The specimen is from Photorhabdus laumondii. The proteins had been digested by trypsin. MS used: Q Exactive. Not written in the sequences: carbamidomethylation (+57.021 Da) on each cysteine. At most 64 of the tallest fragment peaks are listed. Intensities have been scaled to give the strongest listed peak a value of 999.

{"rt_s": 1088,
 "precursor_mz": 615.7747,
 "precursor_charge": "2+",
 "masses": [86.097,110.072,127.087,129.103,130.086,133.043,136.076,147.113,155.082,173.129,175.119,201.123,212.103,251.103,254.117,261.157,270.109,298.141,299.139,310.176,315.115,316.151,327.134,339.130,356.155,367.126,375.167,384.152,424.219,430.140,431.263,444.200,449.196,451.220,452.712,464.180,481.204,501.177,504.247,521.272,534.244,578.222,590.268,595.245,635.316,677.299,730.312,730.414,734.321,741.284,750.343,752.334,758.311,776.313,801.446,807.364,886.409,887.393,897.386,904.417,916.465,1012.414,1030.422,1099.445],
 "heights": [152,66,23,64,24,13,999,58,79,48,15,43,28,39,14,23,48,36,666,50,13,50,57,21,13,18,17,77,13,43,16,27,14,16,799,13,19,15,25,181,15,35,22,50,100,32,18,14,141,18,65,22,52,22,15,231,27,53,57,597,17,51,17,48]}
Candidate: YYPGDNPNYK, probability 99%
Modifications: none
Molecular formula: C57H75N13O18
Precursor mass error: -0.4 ppm
Explained intensity: 78%
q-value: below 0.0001
From protein: Uncharacterized protein (GPY51_05935, A0A6L9JNW5)
Position in protein: 101-110
Measured neutral mass: 1229.535 Da
Stretches of unproven order: none
Peaks accounted for:
147.113: y1
310.176: y2
424.219: y3
521.272: y4
635.316: y5
750.343: y6
807.364: y7
904.417: y8
452.712: y8^2+
534.244: y9^2+
327.134: b2
481.204: b4
129.103: y1-H2O
130.086: y1-NH3
504.247: y4-NH3
886.409: y8-H2O
887.393: y8-NH3
444.200: y8-NH3^2+
578.222: b5-H2O
299.139: a2
127.087: internal PG-CO
155.082: internal PG
212.103: internal NP
270.109: internal PGD
375.167: internal PNY
384.152: internal PGDN
595.245: internal PGDNPN
136.076: Y immonium